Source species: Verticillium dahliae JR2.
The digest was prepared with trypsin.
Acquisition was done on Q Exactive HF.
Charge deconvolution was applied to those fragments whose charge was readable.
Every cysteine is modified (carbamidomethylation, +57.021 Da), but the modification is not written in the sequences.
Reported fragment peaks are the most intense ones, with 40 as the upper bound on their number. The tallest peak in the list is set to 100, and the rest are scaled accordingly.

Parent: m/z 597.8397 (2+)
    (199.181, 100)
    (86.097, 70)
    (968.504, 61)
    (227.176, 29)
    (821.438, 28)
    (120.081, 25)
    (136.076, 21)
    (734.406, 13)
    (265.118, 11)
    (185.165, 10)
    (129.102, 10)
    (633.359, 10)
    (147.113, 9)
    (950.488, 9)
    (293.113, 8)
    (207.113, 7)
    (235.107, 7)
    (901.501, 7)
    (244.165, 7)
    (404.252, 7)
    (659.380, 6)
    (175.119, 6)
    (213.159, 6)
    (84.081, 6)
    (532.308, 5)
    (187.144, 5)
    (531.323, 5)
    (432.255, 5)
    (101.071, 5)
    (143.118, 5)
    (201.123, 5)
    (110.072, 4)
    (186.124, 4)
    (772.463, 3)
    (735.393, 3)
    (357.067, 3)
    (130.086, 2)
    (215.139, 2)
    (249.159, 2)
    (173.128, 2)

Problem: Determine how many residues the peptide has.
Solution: Length: 11 residues.

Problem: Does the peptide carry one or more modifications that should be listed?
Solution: No, none to report.

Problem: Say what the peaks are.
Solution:
y1 +K	147.11
y4 +GTV	404.25
y5 +Q	532.31
y6 +T	633.36
y7 +T	734.41
y8 +S	821.44
y9 +F	968.50
b2 +LI	227.18
y1-H2O	129.10
y1-NH3	130.09
y9-H2O	950.49
a2	199.18
int. TV-CO	173.13
int. TV	201.12
int. FS-CO	207.11
int. FS	235.11
imm K-NH3	84.08
imm L/I	86.10
imm Q	101.07
imm F	120.08

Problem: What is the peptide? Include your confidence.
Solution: LIFSTTQGTVK
Posterior probability: 99%

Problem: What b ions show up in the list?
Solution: b2.